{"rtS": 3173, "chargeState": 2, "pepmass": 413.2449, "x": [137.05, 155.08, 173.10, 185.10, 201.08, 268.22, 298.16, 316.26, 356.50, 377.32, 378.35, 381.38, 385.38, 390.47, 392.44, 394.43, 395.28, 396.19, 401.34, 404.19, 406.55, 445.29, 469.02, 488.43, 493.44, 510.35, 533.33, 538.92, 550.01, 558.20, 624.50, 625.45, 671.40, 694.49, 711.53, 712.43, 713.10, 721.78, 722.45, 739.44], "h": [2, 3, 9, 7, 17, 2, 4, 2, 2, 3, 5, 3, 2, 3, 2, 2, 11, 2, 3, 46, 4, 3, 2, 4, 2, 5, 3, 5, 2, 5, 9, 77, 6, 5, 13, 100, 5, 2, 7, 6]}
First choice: ISDEILK(+8) (0.99)
Elemental formula: C30[13C]6H64N6[15N]2O13
Theoretical neutral mass: 824.4735 Da
Error: +2.1 ppm
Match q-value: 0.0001
From protein: Isoleucine--tRNA ligase (ileS, A6QG93)
Residues: 633-639
Measured neutral mass: 824.475 Da
Peak assignments: y1-H2O 137.05, y1 155.08, a2 173.10, b2 201.08, y2 268.22, b3-H2O 298.16, b3 316.26, y3 381.38, prec-H2O^2 404.19, b4 445.29, y4 510.35, b5 558.20, y5 625.45, b6 671.40, y6-H2O 694.49, y6 712.43

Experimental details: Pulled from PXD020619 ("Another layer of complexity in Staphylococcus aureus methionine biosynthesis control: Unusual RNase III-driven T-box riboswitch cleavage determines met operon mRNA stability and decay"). Material from Staphylococcus aureus subsp. aureus str. Newman was analysed. Digestion enzyme: trypsin. Fragmented by CID. MS2 resolution: low (0.5 m/z tolerance).